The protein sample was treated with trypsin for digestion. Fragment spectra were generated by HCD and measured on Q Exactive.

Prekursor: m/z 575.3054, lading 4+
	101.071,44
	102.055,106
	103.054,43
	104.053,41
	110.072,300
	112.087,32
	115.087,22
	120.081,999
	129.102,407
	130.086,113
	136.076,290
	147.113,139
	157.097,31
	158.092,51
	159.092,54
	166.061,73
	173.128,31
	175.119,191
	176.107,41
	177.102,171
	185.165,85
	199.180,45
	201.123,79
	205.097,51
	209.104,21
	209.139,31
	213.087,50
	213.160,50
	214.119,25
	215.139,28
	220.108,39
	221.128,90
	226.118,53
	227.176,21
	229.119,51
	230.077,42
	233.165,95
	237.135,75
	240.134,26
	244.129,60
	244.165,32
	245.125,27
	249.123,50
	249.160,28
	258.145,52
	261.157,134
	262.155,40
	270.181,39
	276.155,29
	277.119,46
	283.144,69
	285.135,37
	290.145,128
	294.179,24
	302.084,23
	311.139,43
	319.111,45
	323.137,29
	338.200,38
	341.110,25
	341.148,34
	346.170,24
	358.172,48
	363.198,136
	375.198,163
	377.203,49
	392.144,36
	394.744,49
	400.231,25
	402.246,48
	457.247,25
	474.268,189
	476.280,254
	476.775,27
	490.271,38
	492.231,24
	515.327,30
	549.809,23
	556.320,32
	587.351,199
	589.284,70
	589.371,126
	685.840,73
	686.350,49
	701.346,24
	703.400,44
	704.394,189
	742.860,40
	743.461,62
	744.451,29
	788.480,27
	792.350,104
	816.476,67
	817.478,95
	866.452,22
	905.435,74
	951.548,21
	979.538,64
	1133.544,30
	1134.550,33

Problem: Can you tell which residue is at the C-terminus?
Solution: Lysine, symbol K.

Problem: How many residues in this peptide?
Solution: A total of 20 residues.

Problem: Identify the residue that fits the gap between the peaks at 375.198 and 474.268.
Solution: Gap 99.070: valine (V), residue mass 99.068.

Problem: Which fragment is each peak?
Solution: 147.113 y1 +K, 261.157 y2 +N, 375.198 y3 +N, 474.268 y4 +V, 587.351 y5 +I, 294.179 y5^2, 400.231 b3 +RKD, 457.247 b4 +G, 556.320 b5 +V, 816.476 b7 +FL, 979.538 b8 +Y, 490.271 b8^2, 685.840 b11^2 +FED, 742.860 b12^2 +N, 129.102 y1-H2O, 130.086 y1-NH3, 244.129 y2-NH3, 358.172 y3-NH3, 788.480 a7, 951.548 a8, 270.181 GVI internal, 392.144 FED internal, 102.055 E immonium, 112.087 R-NH3 immonium, 120.081 F immonium, 136.076 Y immonium

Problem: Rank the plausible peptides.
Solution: RKDGVFLYFEDNAGVIVNNK
Certainty: 0.99
Looks chimeric with: GFGSDKEAILDIITSR/3 at m/z 574.64, with 175.119 y1, 205.097 b2, 363.198 y3, 476.280 y4, 704.394 y6, 792.350 b8, 817.478 y7, 905.435 b9, 1133.544 b11